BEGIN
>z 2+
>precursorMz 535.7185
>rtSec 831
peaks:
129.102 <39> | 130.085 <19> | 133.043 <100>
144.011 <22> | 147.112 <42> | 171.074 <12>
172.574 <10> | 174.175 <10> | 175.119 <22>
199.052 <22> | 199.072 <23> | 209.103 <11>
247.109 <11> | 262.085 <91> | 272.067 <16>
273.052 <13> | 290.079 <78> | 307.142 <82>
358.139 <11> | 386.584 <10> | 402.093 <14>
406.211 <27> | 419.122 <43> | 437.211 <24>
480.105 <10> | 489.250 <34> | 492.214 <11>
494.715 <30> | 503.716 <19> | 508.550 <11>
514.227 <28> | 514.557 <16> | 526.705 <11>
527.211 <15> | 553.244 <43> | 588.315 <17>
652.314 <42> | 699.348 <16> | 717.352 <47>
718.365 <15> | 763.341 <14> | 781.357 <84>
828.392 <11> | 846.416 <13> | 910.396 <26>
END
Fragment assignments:
y1-H2O	129.102
y1-NH3	130.085
a1	133.043
y1	147.112
internal VM[Oxidation]	247.109
a2	262.085
b2-H2O	272.067
b2	290.079
y2	307.142
y3	406.211
b3	419.122
y4-CH4SO	489.250
prec-CH4SO 2+	503.716
y4	553.244
y5-CH4SO	588.315
y5	652.314
y6-CH4SO	717.352
y6-H2O	763.341
y6	781.357
y7	910.396
ID: C[Carbamidomethyl]EEVM[Oxidation]VC[Carbamidomethyl]K [near certain, 99%]
PTMs: carbamidomethylation on C1, oxidation on M5 and carbamidomethylation on C7
Elemental formula: C41H71N11O16S3
Theoretical neutral mass: 1069.4242 Da
Bond coverage: 7 of 7
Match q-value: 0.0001
Protein match: Succinate--CoA ligase [ADP-forming] subunit beta, mitochondrial (suca-1, P53588)
Protein positions: 123-130
Order taken from the database: none

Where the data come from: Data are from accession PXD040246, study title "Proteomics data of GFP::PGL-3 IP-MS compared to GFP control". This one is from Caenorhabditis elegans. Experimental condition: material: embryos; treatment: heat stress (26 °C); extract: GFP-Trap immunoprecipitation. Peptides were generated by digestion with trypsin. Spectra were acquired by HCD fragmentation; the instrument was Orbitrap Exploris 480.